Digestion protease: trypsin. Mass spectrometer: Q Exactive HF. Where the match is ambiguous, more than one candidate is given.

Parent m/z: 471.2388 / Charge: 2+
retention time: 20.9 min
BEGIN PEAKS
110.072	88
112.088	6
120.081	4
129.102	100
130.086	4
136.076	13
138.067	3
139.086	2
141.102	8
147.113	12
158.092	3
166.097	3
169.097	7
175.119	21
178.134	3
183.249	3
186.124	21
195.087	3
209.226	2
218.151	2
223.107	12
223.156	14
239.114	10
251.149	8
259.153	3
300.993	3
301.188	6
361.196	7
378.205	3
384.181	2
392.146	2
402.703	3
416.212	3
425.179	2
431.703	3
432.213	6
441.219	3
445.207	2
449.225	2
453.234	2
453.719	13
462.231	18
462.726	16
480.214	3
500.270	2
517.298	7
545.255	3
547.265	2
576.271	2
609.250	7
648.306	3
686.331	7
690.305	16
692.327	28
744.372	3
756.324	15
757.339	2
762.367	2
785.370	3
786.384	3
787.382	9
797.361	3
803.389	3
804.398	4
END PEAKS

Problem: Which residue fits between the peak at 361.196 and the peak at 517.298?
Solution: The spacing comes out at 156.102. That corresponds to arginine (R), residue mass 156.101.

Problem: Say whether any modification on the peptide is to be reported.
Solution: No, there is none to report.

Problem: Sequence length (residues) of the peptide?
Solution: 7 residues in total.

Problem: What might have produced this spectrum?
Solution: HTADRWR (confidence 98%)

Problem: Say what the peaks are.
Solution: {"110.072": "Imm-H", "112.088": "Imm-R-NH3", "158.092": "y1-NH3", "175.119": "y1", "239.114": "b2", "361.196": "y2", "384.181": "b6 2+", "402.703": "y6 2+", "425.179": "b4", "462.231": "precursor-H2O 2+", "462.726": "precursor-NH3 2+", "500.270": "y3-NH3", "517.298": "y3", "686.331": "y5-NH3", "787.382": "y6-NH3", "804.398": "y6"}